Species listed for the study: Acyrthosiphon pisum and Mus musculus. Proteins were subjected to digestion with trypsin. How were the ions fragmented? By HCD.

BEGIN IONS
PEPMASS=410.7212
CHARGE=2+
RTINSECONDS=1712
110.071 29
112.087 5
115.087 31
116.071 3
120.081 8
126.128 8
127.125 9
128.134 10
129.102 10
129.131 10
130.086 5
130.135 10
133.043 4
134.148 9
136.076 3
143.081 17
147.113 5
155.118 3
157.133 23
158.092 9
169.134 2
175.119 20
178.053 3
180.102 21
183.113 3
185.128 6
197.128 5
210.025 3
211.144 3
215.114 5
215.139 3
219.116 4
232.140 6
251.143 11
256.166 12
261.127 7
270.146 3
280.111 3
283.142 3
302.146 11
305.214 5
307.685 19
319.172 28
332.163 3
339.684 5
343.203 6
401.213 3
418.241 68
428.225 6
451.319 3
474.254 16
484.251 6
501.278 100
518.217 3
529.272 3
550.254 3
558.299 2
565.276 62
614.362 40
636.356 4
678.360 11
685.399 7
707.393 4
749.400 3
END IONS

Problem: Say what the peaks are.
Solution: {"y1+": 175.119, "y2+": 232.140, "y3+": 319.172, "y4+": 418.241, "y5+": 565.276, "y5++": 283.142, "y6+": 678.360, "y6++": 339.684, "y7+": 749.400, "b2+": 143.081, "b3+": 256.166, "y1-NH3+": 158.092, "y2-NH3+": 215.114, "y3-NH3+": 302.146, "y4-NH3+": 401.213, "y5-CH4SO+": 501.278, "y5-CH4SO++": 251.143, "y6-CH4SO+": 614.362, "y6-CH4SO++": 307.685, "y7-CH4SO+": 685.399, "a2+": 115.087, "internal AIM(ox)": 332.163, "imm R-NH3": 112.087}

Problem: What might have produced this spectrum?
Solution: AAIM(ox)VSGR
Conf.: almost certain

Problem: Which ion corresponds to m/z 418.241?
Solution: The m/z 418.241 peak is y4+, meaning the last 4 residues (VSGR), charge 1+.

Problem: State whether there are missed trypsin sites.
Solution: None.

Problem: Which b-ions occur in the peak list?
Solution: b2 and b3.